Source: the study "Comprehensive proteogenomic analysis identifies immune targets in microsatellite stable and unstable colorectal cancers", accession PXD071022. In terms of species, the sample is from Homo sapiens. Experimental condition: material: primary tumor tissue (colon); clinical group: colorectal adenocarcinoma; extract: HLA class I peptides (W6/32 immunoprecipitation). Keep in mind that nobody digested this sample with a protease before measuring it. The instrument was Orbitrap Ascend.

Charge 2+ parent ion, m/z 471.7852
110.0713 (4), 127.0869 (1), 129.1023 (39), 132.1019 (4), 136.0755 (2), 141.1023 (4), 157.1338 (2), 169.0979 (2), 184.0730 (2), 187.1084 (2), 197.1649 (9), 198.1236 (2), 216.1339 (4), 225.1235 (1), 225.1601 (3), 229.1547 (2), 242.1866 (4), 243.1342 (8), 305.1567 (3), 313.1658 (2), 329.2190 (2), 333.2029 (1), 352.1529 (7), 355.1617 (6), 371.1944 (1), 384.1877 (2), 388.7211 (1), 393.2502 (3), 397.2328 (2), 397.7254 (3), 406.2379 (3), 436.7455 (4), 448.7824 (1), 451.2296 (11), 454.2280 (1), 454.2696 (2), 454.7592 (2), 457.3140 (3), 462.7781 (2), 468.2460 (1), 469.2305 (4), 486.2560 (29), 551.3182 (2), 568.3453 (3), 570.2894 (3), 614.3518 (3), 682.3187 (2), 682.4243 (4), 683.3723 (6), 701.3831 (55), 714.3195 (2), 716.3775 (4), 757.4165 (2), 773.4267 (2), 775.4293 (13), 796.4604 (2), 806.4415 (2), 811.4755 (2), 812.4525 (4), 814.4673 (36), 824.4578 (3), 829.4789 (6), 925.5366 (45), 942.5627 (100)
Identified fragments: y1 at 132.10; y4 at 486.26; y5 at 614.35; y6 at 701.38; y7 at 814.47; b2 at 242.19; b3 at 329.22; b4 at 457.31; b6 at 682.42; b7 at 811.48; b7++ at 406.24; y2-H2O at 243.13; y3-H2O at 371.19; y4-H2O at 468.25; y4-NH3 at 469.23; y6-H2O at 683.37; y7-H2O at 796.46; b2-NH3 at 225.16; b6-NH3++ at 333.20; b7-H2O++ at 397.23; b7-NH3++ at 397.73; prec-H2O++ at 462.78; prec at 942.56; internal PQE at 355.16
Possible identities:
  KISKPQEL, very high, 99%
Elemental formula: C42H75N11O13
Calculated monoisotopic mass: 941.5546 Da
Matched intensity: 58%
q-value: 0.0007
Protein: Tyrosine-protein phosphatase non-receptor type 12 (PTPN12, Q05209)
Position in protein: 474-481
Protein's organism: Homo sapiens
Observed mass: 941.556 Da